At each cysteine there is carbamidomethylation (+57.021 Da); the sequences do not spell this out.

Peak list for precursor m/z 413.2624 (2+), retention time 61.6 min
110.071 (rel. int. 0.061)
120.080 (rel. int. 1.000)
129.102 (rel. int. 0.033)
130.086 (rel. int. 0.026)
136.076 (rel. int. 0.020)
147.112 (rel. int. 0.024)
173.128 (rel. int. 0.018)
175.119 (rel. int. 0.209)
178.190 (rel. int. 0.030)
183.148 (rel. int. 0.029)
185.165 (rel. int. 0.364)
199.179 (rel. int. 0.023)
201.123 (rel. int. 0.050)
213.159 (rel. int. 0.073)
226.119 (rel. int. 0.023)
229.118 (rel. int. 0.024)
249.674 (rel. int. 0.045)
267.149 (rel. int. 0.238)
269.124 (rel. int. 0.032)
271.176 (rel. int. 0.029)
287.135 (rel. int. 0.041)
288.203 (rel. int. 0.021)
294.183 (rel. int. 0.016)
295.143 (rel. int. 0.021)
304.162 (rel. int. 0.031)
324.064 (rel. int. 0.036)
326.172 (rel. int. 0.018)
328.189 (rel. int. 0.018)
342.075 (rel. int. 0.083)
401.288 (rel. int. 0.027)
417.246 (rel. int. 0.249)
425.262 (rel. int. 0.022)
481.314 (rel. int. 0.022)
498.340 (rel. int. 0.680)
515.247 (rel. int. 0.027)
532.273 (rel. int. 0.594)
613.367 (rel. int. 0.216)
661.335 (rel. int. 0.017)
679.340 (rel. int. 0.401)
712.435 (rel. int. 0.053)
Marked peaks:
* 175.119 = y1
* 288.203 = y2
* 401.288 = y3
* 498.340 = y4
* 249.674 = y4^2
* 613.367 = y5
* 712.435 = y6
* 213.159 = b2
* 328.189 = b3
* 271.176 = y2-NH3
* 481.314 = y4-NH3
* 185.165 = a2
* 326.172 = internal DPI
Possible identities:
1) LVDPILR, 70%
2) LVDPLIR, 30%
These differ only by I and L, which have the same mass.

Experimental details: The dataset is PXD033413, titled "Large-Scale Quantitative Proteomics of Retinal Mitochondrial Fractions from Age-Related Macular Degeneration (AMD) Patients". The sample was obtained from Homo sapiens. Sample conditions: material: retinal pigment epithelium, organelle-enriched fraction; clinical group: no AMD (Minnesota Grading System stage 1). Peptides were generated by digestion with trypsin. Tandem mass spectra were obtained on Orbitrap Fusion Lumos.